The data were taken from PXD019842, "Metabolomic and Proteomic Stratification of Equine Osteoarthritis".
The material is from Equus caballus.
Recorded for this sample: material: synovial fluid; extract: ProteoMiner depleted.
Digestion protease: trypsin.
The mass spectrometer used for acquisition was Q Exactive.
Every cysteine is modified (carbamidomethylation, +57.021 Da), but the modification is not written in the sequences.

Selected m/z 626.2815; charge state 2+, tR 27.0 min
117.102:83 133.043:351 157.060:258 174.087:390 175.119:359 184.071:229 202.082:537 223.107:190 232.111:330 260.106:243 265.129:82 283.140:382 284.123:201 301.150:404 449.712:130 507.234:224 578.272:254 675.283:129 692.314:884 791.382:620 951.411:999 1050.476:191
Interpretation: NSVCVNAATCR
Probability correct: 99%
Elemental formula: C47H82N18O18S2
Mass error: -0.9 ppm
Matched intensity: 90%
Bond coverage: 7 of 10
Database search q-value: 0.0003
Source protein: Adhesion G protein-coupled receptor E5 (ADGRE5, F6T9B3)
Location: 72-82
Observed mass: 1250.548 Da
Order taken from the database: N1-S2, A8-C10
Fragment annotation: imm C(cam) 133.043, a2 174.087, y1 175.119, b2-H2O 184.071, b2 202.082, VC-CO internal 232.111, VC internal 260.106, b3-H2O 283.140, b3-NH3 284.123, b3 301.150, y4 507.234, y5 578.272, y6-NH3 675.283, y6 692.314, y7 791.382, y8 951.411, y9 1050.476